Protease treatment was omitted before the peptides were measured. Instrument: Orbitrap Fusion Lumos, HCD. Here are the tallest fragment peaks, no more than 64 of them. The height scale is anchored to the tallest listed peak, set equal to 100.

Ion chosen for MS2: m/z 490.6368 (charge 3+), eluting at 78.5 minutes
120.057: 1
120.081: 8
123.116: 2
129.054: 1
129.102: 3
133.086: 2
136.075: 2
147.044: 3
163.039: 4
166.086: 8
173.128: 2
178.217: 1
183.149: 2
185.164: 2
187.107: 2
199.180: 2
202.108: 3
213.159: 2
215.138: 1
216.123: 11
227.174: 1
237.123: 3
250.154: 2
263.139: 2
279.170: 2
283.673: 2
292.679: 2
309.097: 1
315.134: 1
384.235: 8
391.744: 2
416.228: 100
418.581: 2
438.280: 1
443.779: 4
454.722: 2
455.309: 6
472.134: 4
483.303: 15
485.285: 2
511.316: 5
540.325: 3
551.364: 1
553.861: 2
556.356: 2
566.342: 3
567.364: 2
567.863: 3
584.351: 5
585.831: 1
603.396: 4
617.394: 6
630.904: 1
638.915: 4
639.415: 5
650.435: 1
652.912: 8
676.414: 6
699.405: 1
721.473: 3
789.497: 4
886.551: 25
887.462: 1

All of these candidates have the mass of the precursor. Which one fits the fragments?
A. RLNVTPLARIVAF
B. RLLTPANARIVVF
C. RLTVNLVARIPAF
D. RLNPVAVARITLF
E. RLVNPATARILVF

A (RLNVTPLARIVAF). Matched b and y ion counts: 14 for A, 2 for B, 8 for C, 4 for D and 3 for E.

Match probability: 0.99
Fragment matches: 166.09 (y1 +F) | 237.12 (y2 +A) | 676.41 (y6) | 789.50 (y7 +L) | 886.55 (y8 +P) | 443.78 (y8^2) | 384.24 (b3 +RLN) | 483.30 (b4 +V) | 584.35 (b5 +T) | 292.68 (b5^2) | 511.32 (b9^2) | 567.86 (b10^2 +I) | 617.39 (b11^2 +V) | 652.91 (b12^2 +A) | 566.34 (b5-18) | 283.67 (b5-18^2) | 455.31 (a4) | 556.36 (a5) | 438.28 (int. PLAR) | 551.36 (int. PLARI) | 650.44 (int. PLARIV) | 120.08 (F immonium)